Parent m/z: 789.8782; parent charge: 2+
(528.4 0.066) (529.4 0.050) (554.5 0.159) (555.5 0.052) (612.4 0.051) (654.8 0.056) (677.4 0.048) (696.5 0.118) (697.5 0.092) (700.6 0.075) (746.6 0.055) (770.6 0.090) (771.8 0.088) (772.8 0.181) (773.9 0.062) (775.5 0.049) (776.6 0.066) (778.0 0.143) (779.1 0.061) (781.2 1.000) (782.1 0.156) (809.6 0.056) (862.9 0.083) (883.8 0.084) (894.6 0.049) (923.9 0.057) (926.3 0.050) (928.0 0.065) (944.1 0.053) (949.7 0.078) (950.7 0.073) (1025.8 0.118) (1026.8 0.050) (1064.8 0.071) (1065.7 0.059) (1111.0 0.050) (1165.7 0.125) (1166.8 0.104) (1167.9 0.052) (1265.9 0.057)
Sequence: QWVTDYTDIFYK
ID confidence: 90%
Other candidates: none
Molecular formula: C76H103N15O22
Backbone bonds with an ion: 4 of 11
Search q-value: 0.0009
Order not shown by the fragments: Q1-V3, Y6-T7, D8-K12
Fragment matches: b5-H2O+ 612.4; b6-H2O+ 775.5; b6-NH3+ 776.6; parent-H2O++ 781.2; b7+ 894.6; y7+ 949.7; y8+ 1064.8; y8+ isotope 1065.7; y9+ 1165.7; y9+ isotope 1166.8

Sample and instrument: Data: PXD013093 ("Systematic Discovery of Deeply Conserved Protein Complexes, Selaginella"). The sample under study is from Selaginella moellendorffii. Experimental condition: run type: fraction series; material: green tissue; extract: native protein extract, size exclusion chromatography; fraction: SEC fraction 12. The proteins were cleaved with trypsin. Mass spectrometer: Orbitrap Fusion Lumos. MS2 resolution: low (0.5 m/z tolerance).